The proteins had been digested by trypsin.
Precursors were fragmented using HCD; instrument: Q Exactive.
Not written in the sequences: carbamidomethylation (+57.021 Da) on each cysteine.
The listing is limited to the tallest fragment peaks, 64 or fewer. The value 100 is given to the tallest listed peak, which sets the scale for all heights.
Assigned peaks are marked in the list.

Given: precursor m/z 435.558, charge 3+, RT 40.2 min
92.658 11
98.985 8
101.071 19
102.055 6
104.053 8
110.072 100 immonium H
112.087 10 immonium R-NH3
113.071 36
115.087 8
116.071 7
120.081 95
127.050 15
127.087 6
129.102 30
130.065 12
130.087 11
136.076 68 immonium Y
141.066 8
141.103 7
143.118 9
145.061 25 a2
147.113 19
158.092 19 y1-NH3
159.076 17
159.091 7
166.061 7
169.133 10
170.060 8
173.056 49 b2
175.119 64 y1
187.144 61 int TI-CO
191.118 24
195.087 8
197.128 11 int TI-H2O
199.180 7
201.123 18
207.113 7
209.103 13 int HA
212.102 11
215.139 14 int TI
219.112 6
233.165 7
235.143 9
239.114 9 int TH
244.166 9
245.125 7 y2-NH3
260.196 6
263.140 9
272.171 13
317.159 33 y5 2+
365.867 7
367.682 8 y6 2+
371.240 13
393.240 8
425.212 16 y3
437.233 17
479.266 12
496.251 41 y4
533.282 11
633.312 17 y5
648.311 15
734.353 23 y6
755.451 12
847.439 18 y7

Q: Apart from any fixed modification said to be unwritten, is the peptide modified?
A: No reportable modification.

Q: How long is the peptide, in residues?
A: Its length is 12 residues.

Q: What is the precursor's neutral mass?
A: 1303.652 Da, from (m/z − 1.00728) × 3.

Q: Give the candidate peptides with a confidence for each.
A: DGATILTHAYSR
P(correct): 99%
Runners-up: none

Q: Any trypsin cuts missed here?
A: No missed sites.

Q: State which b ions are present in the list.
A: b2.